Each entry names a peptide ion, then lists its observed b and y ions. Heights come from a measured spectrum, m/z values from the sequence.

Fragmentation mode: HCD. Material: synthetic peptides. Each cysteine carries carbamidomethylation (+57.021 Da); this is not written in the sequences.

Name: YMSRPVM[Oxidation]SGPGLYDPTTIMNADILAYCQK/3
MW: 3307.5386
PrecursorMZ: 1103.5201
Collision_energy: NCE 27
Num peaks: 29
147.113 13 y1
275.171 11 y2
435.202 70 y3
538.244 26 b4
590.268 16 b11^2
598.265 59 y4
646.810 25 b12^2
669.302 92 y5
734.365 27 b6
782.387 71 y6
785.855 14 b14^2
869.929 47 y15^2
881.401 19 b7
895.471 28 y7
927.442 46 y16^2
991.971 13 b18^2
1010.498 73 y8
1025.454 35 b9
1081.535 41 y9
1179.529 28 b11
1195.578 61 y10
1292.613 19 b12
1326.618 100 y11
1437.679 14 b26^2
1439.702 24 y12
1507.725 17 y27^2
1540.750 20 y13
1570.703 71 b14
1738.850 19 y15

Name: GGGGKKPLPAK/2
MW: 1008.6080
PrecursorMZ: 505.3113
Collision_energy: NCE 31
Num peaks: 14
115.050 7 b2
147.113 82 y1
218.150 13 y2
315.203 100 y3
357.188 11 b5
396.740 13 b9^2
432.259 28 b10^2
448.290 18 y9^2
476.801 19 y10^2
485.283 24 b6
525.340 38 y5
653.434 16 y6
695.420 76 b8
863.510 40 b10

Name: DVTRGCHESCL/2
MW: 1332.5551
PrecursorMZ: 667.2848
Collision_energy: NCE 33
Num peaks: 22
132.102 2 y1
215.103 8 b2
292.133 41 y2
379.165 15 y3
413.685 53 b7^2
472.251 8 b4
478.206 100 b8^2
508.207 5 y4
509.713 2 y8^2
521.722 86 b9^2
529.273 4 b5
560.237 7 y9^2
601.737 44 b10^2
609.771 11 y10^2
645.266 10 y5
689.304 30 b6
826.362 51 b7
862.318 4 y7
955.405 40 b8
1018.419 2 y8
1042.437 17 b9
1119.467 7 y9

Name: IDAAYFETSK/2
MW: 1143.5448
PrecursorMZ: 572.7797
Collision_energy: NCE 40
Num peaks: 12
147.113 17 y1
229.118 100 b2
234.145 33 y2
300.155 32 b3
335.193 63 y3
371.193 2 b4
464.235 30 y4
611.304 38 y5
774.367 27 y6
845.404 13 y7
916.441 17 y8
1031.468 15 y9